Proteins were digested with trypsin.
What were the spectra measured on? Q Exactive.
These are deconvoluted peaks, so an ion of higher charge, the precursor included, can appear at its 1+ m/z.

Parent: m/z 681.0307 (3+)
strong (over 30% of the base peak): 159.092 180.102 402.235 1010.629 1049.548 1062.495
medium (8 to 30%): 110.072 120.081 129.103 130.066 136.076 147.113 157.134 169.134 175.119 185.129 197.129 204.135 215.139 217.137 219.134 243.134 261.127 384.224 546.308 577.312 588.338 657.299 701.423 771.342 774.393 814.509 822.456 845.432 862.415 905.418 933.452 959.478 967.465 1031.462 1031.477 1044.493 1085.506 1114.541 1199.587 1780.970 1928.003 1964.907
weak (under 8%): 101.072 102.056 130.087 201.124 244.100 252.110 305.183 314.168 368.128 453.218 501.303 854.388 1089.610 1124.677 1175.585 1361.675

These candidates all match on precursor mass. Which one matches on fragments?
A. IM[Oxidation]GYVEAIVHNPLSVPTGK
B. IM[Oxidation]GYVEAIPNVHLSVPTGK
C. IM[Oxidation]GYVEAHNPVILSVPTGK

C
Matching the b and y ions to the spectrum gives 10 for A, 10 for B and 14 for C.

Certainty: secure, 99%
Fragment assignments: 402.24 (y4), 1010.63 (y10), 110.07 (H immonium), 1780.97 (y17), 967.47 (b9-CH4SO), 814.51 (y8), 261.13 (b2), 197.13 (b2-CH4SO), 1031.46 (b9), 701.42 (y7), 588.34 (y6), 136.08 (Y immonium), 129.10 (y1-H2O), 384.22 (y4-H2O), 204.14 (y2), 147.11 (y1), 1928.00 (y18), 130.09 (y1-NH3), 102.06 (E immonium), 305.18 (y3), 501.30 (y5), 368.13 (internal-M[Oxidation]GY), 1124.68 (y11)